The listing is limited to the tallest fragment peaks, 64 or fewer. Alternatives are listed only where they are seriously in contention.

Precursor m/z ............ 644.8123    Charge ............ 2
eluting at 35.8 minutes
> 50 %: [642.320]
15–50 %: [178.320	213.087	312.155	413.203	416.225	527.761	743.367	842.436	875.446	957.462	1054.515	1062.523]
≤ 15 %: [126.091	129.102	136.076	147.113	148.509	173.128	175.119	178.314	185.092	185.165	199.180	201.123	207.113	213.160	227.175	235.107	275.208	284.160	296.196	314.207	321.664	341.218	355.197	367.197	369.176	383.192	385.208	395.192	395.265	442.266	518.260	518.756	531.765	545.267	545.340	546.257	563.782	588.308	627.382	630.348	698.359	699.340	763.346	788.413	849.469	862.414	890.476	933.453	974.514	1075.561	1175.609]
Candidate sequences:
1. YAPDVTPEPGSR | 99%
Mods: none
Formula: C56H85N15O20
Bonds covered: 8 of 11
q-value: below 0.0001
Neutral mass: 1287.610 Da
Order not fixed by the main ion series: Y1-A2, P9-S11
Fragment matches: Y immonium at 136.076; internal-VT-CO at 173.128; y1 at 175.119; internal-PD-CO at 185.092; internal-VT at 201.123; a2 at 207.113; internal-PD at 213.087; b2 at 235.107; internal-PDV at 312.155; y6^2 at 321.664; internal-APDV at 383.192; internal-PDVT at 413.203; y4 at 416.225; a5 at 518.260; y10-H2O^2 at 518.756; y10^2 at 527.761; y5 at 545.267; b5 at 546.257; y6 at 642.320; y7 at 743.367; y8 at 842.436; y9 at 957.462; y10 at 1054.515

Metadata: Sample details: organism: Homo sapiens; method: Orbitrap Fusion Lumos, trypsin digest, EThcD. Protein digestion was performed with trypsin. MS2 fragmentation method: HCD.